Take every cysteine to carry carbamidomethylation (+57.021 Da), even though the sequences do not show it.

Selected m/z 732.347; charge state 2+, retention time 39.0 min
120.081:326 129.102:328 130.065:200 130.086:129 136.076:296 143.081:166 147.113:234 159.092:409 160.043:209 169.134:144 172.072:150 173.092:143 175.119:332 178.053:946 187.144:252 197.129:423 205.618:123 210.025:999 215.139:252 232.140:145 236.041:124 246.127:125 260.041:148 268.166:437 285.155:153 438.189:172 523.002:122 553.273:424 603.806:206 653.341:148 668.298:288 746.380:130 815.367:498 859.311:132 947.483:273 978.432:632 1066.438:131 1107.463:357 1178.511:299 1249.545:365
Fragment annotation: y7 (978.43), y6 (815.37), b3-H2O (268.17), y4 (553.27), b2-H2O (197.13), y10 (1249.55), y1 (175.12), imm. F (120.08), y9 (1178.51), imm. Y (136.08), y5 (668.30), a2 (187.14), b2 (215.14), int. AA (143.08), int. TA (173.09)
Candidate: LTAAEYFDSYQR (confident)
Modified residues: none
Chemical formula: C66H94N16O22
Monoisotopic mass: 1462.6729 Da
Explained intensity: 45%
Bonds covered: 7 of 11
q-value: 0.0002
Neutral mass: 1462.679 Da
Order taken from the database: L1-T2, A4-E5, S9-Q11

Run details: organism=Homo sapiens. The sample: material: oocyte (single cell); time: germinal vesicle stage; treatment: none (immature). Digestion of the proteins employed trypsin. The spectra come from Q Exactive HF, and fragmentation was by HCD.